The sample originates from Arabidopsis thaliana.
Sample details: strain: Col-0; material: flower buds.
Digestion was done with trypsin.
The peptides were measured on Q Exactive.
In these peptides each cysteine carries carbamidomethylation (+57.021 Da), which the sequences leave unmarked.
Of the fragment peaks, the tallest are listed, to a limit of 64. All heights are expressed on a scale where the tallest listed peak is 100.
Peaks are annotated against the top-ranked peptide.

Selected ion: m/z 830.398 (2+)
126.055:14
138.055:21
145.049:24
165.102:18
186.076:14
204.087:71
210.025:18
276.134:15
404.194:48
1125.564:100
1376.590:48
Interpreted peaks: y10 = 1125.56, b2 = 276.13, b3 = 404.19
Matches:
* FQQMPAQPNEEKGR (prob. 0.60)
* anything else (prob. 0.40)